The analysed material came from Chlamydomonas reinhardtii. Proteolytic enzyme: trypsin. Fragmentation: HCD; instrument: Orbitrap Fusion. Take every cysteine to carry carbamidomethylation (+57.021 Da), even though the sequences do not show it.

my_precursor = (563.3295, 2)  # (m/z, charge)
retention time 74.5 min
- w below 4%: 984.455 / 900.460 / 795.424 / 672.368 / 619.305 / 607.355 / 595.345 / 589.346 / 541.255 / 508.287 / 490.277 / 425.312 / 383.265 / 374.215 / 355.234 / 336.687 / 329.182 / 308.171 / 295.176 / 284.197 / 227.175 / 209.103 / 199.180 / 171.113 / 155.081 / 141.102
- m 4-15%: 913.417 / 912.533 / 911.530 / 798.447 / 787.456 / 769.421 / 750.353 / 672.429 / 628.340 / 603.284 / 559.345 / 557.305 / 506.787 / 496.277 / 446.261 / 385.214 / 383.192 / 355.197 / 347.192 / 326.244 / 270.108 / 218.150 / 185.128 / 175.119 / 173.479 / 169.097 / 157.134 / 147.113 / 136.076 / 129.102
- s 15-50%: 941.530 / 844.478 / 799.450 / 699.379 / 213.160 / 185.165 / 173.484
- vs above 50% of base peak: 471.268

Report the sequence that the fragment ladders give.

Precursor m/z = 563.3295, charge = 2+, neutral mass = 1124.644 Da.

y series, reading in from the C-terminus, initial value water plus a proton (19.018):
y1 147.113: +128.095 = K
y2 218.150: +71.037 = A
y3 347.192: +129.042 = E
y4 446.261: +99.069 = V
y5 559.345: +113.084 = L/I
y6 672.429: +113.084 = L/I
y7 787.456: +115.027 = D
y8 844.478: +57.022 = G
y9 941.530: +97.052 = P
From the final y ion to the full peptide (MH+): 184.12 = perhaps A + L/I (order unknown)

Putting the steps together: (184.12 Da)PGDLLVEAK. This is not a full sequence. Leu and Ile weigh the same, so both are written L.

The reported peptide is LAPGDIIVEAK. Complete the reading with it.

LA accounts for the 184.12 gap (calc. 184.121).
The whole peptide comes to 1124.644 Da, against 1124.644 measured.

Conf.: secure
Peak assignments:
y1+ 147.113
y2+ 218.150
y3+ 347.192
y4+ 446.261
y5+ 559.345
y6+ 672.429
y7+ 787.456
y8+ 844.478
y9+ 941.530
y9++ 471.268
y10++ 506.787
b2+ 185.128
y1-H2O+ 129.102
y3-H2O+ 329.182
a2+ 157.134
int. PGD 270.108
int. IIV 326.244
int. PGDI 383.192
int. PGDII 496.277
int. PGDIIV 595.345